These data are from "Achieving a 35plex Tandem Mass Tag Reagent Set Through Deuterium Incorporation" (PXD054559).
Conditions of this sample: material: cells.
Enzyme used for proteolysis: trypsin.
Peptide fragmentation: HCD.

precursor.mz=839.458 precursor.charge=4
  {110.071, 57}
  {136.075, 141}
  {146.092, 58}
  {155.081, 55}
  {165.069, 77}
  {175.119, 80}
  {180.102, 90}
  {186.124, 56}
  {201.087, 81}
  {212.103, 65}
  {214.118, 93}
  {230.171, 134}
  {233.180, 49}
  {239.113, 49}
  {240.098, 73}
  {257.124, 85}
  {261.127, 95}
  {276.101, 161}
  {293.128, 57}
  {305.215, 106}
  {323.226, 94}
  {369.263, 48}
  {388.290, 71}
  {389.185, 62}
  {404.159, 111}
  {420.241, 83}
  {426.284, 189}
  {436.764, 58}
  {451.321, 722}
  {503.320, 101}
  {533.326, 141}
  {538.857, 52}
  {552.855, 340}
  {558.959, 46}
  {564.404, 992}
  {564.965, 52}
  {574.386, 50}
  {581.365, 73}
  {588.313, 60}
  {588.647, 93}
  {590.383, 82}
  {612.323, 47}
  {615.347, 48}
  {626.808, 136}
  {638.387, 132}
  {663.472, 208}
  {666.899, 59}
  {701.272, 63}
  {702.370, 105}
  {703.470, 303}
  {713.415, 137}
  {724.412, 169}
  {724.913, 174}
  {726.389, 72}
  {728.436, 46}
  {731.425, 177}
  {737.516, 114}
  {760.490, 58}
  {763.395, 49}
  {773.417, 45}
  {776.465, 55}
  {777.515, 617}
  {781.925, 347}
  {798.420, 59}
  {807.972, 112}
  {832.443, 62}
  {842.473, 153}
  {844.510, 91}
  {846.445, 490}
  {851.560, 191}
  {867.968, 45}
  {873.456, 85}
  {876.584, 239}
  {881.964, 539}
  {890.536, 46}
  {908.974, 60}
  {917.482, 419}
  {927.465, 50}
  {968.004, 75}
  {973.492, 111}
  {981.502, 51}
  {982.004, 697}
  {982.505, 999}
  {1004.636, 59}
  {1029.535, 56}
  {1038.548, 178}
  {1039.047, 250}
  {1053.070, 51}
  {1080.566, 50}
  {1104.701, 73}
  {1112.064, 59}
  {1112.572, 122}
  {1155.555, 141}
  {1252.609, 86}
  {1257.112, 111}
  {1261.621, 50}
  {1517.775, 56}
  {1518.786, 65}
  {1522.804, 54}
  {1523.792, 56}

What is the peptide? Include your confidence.
#1 [+304.2071]-K[+304.2071]NPGVGNGDDEAAELM[+15.9949]QQVNVLK[+304.2071] | very strong

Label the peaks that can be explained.
b14(2+) isotope at 982.51 | y2 at 564.40 | y1 at 451.32 | b14(2+) at 982.00 | y4 at 777.52 | b12(2+) at 881.96 | b11(2+) at 846.45 | b13(2+) at 917.48 | b10(2+) at 781.93 | b5(2+) at 552.86 | b15(2+) isotope at 1039.05 | y5 at 876.58 | y3 at 663.47 | b2 at 851.56 | b2(2+) at 426.28 | b15(2+) at 1038.55 | b9(2+) isotope at 724.91 | b9(2+) at 724.41 | int M[+15.9949]Q at 276.10 | b7(2+) at 638.39 | b16(2+) isotope at 1112.57 | b1 at 737.52 | int M[+15.9949]QQ at 404.16 | b14-NH3(2+) at 973.49 | whole tag at 305.22 | b4(2+) at 503.32 | int LM[+15.9949] at 261.13 | int VN at 214.12 | b12-NH3(2+) at 873.46 | int QQ at 257.12 | int EA at 201.09 | b5 at 1104.70 | b6(2+) at 581.37 | int NP at 212.10 | int LM[+15.9949]Q at 389.19 | b13-NH3(2+) at 908.97 | b16(2+) at 1112.06 | b8(2+) at 666.90 | y6 at 1004.64 | y4-NH3 at 760.49 | b15-H2O(2+) at 1029.54 | int VN-CO at 186.12 | int PG at 155.08 | b1(2+) at 369.26 | b10-NH3(2+) at 773.42

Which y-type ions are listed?
y1, y2, y3, y4, y5 and y6.

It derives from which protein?
Microtubule-associated protein RP/EB family member 1 (MAPRE1, Q15691), residues 182 to 204.

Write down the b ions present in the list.
b1, b2, b4, b5, b6, b7, b8, b9, b10, b11, b12, b13, b14, b15 and b16.

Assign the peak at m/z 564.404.
It is y2 at m/z 564.404: the last 2 residues (LK), charge 1+.